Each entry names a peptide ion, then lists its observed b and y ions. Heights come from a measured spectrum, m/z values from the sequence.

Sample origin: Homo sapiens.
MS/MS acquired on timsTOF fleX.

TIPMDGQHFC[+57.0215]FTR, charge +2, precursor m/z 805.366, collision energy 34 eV
583.266 36 y4
730.334 18 y5
867.393 85 y6
1027.467 100 b9
1167.500 40 y9
1334.566 65 b11

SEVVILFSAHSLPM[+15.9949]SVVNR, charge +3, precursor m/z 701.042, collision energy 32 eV
316.150 42 b3
388.230 26 y3
409.713 35 y7^2
415.219 52 b4
487.299 32 y4
528.303 26 b5
574.331 23 y5
585.811 30 b11^2
613.819 34 y11^2
641.387 35 b6
657.335 26 y12^2
721.366 15 y6
730.869 67 y13^2
787.411 56 y14^2
788.455 28 b7
818.419 43 y7
843.953 100 y15^2
875.487 26 b8
893.488 89 y16^2
931.503 35 y8
943.022 50 y17^2
946.524 17 b9
1007.543 31 y18^2
1018.535 17 y9
1155.594 37 y10
1170.615 27 b11
1226.631 35 y11
1283.699 8 b12

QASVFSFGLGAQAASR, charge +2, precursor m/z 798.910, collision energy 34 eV
200.103 16 b2
287.135 14 b3
333.188 24 y3
386.203 18 b4
404.225 13 y4
532.284 16 y5
533.272 25 b5
603.321 25 y6
620.304 17 b6
660.342 53 y7
767.372 29 b7
773.426 26 y8
824.394 14 b8
830.448 100 y9
937.478 14 b9
977.516 23 y10
994.499 8 b10
1064.548 46 y11
1065.536 30 b11
1193.595 11 b12
1211.617 27 y12
1310.685 3 y13

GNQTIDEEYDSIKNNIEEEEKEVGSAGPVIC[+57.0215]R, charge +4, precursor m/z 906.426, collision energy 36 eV
401.178 72 b4
514.262 67 b5
636.840 41 y12^2
644.355 28 y5
701.361 41 y13^2
701.376 44 y6
861.384 63 b15^2
894.925 46 y16^2
916.467 63 y9
951.467 100 y17^2
1050.438 20 b9
1129.558 19 y20^2
1144.578 44 y11
1165.464 22 b10
1382.625 50 b24^2

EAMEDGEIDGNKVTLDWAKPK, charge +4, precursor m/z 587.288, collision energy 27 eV
315.192 81 y5^2
372.261 63 y3
372.706 55 y6^2
443.298 100 y4
479.771 65 y8^2
593.353 48 y10^2
629.377 75 y5
678.885 76 y12^2
736.399 81 y13^2
744.404 90 y6
762.261 37 b7
792.941 63 y14^2
857.462 39 y15^2
857.488 17 y7
885.973 64 y16^2
943.486 66 y17^2
958.536 73 y8
1008.008 78 y18^2